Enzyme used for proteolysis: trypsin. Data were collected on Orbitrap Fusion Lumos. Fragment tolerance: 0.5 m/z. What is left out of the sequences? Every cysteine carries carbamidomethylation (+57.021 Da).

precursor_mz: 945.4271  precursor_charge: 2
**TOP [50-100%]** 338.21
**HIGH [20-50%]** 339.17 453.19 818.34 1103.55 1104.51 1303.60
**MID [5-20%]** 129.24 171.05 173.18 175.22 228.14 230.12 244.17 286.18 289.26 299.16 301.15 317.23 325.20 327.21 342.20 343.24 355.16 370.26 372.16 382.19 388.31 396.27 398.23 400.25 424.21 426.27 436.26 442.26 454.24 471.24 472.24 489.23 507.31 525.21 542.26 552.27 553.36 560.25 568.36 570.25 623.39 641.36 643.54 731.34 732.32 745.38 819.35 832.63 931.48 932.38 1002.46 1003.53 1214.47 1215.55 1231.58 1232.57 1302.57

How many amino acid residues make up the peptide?
18 amino acid residues.

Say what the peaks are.
y1 at 175.22, y2 at 338.21, y3 at 453.19, y4 at 568.36, y5 at 731.34, y6 at 818.34, y7 at 931.48, y8 at 1002.46, y9 at 1103.55, y9 2+ at 552.27, y10 at 1231.58, y11 at 1302.57, b2 at 129.24, b3 at 244.17, b4 at 301.15, b5 at 388.31, b6 at 489.23, y3-NH3 at 436.26, y10-NH3 at 1214.47, b5-H2O at 370.26, b6-H2O at 471.24, b7-H2O at 570.25, b8-H2O at 641.36, a7 at 560.25, y3 M+1 at 454.24

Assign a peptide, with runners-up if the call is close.
AGDGSTVAQTALSYDDYR, 0.99

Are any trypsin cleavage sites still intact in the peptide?
It has none.